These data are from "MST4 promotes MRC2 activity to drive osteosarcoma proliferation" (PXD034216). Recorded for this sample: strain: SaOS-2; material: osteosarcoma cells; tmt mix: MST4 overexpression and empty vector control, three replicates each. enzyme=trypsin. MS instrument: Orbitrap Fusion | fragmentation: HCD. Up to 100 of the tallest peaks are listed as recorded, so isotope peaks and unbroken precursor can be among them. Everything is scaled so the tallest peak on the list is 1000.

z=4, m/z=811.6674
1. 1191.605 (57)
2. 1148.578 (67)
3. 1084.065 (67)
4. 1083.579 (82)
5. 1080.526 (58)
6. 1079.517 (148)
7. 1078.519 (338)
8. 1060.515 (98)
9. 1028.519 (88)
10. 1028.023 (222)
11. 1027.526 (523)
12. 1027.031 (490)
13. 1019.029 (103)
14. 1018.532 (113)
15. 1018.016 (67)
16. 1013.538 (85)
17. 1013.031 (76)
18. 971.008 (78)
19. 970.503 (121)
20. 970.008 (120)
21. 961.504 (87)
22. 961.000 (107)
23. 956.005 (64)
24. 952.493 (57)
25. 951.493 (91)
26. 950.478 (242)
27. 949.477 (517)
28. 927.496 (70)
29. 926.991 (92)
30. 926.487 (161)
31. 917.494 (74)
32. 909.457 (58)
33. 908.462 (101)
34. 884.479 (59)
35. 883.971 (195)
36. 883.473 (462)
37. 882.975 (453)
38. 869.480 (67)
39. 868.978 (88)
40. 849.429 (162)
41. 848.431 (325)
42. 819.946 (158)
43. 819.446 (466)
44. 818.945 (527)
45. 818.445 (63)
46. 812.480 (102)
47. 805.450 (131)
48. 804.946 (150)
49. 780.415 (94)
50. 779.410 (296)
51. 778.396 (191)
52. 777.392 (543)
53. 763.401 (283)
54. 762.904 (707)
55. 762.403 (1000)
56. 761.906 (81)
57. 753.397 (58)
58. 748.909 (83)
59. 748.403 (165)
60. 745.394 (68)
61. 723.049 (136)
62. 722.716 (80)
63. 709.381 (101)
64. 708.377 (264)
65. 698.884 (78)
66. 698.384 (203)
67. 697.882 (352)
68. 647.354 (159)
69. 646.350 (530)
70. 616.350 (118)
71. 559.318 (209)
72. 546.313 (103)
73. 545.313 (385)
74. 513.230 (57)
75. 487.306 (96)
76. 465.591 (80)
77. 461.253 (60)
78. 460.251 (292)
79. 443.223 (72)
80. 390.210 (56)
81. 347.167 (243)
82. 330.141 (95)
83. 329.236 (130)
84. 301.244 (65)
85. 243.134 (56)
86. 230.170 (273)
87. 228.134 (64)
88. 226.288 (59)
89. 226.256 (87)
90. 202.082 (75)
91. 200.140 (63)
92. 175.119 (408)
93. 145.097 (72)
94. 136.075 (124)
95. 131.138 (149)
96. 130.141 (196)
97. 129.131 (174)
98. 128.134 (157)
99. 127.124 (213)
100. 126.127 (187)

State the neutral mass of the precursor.
The neutral mass is 3242.640 Da, from (m/z − 1.00728) × 4.

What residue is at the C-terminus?
Arginine (R).

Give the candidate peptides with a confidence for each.
1) [+229.1629]-VTDYAEEK[+229.1629]EIQSSNLETAMSVIGDR: 99%

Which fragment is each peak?
126.127: reporter, 127.124: reporter, 128.134: reporter, 129.131: reporter, 130.141: reporter, 131.138: reporter, 136.075: Y immonium, 175.119: y1, 200.140: int NL-CO, 202.082: int SN, 228.134: int NL, 230.170: intact tag, 243.134: int EI, 301.244: a1, 329.236: b1, 330.141: y3-NH3, 347.167: y3, 443.223: y4-NH3, 460.251: y4, 461.253: y4+i, 487.306: int EK[+229.1629], 545.313: b3, 546.313: b3+i, 559.318: y5, 616.350: int EEK[+229.1629], 646.350: y6, 647.354: y6+i, 697.882: b8^2, 698.384: b8^2+i, 698.884: b8^2+2i, 708.377: b4, 709.381: b4+i, 745.394: int EEK[+229.1629]E, 753.397: b9-H2O^2, 762.403: b9^2, 762.904: b9^2+i, 763.401: b9^2+2i, 777.392: y7, 778.396: y7+i, 779.410: b5, 780.415: b5+i, 818.945: b10^2, 819.446: b10^2+i, 819.946: b10^2+2i, 848.431: y8, 849.429: y8+i, 882.975: b11^2, 883.473: b11^2+i, 883.971: b11^2+2i, 884.479: b11^2+3i, 908.462: b6, 909.457: b6+i, 917.494: b12-H2O^2, 926.487: b12^2, 926.991: b12^2+i, 927.496: b12^2+2i, 949.477: y9, 950.478: y9+i, 961.000: b13-H2O^2, 961.504: b13-H2O^2+i, 970.008: b13^2, 970.503: b13^2+i, 971.008: b13^2+2i, 1018.016: b14-H2O^2, 1027.031: b14^2, 1027.526: b14^2+i, 1028.023: b14^2+2i, 1028.519: b14^2+3i, 1060.515: y10-H2O, 1078.519: y10, 1079.517: y10+i, 1080.526: y10+2i, 1083.579: b15^2, 1191.605: y11

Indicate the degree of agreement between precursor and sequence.
That is an error of +0.7 ppm, since the calculated m/z is 811.6668.